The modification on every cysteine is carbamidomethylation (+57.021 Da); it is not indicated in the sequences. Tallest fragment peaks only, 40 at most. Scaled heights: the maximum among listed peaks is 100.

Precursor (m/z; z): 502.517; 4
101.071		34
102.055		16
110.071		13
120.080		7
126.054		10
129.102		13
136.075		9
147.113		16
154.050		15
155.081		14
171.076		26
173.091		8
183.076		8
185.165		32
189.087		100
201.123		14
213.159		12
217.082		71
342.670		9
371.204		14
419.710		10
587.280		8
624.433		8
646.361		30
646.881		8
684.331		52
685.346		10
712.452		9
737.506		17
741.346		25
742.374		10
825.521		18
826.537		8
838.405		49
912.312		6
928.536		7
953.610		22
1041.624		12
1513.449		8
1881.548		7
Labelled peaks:
  189.087 a2
  217.082 b2
  684.331 y6
  838.405 y8
  101.071 imm(Q)
  741.346 y7
  147.113 y1
  102.055 imm(E)
  155.081 internal-PG
  371.204 y3
  129.102 y1-H2O
  110.071 imm(H)
  419.710 y8++
  342.670 y6++
  587.280 y5
Putative peptide: SESEILRLLQPGPSEHSK, 90%
PTMs: none | Monoisotopic mass: 2006.0433 Da | Order taken from the database: S1-E2, S3-Q10, S14-E15, H16-S17

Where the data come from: Sample source (organism): Homo sapiens. Proteins were cut into peptides with trypsin. MS/MS fragmentation: HCD.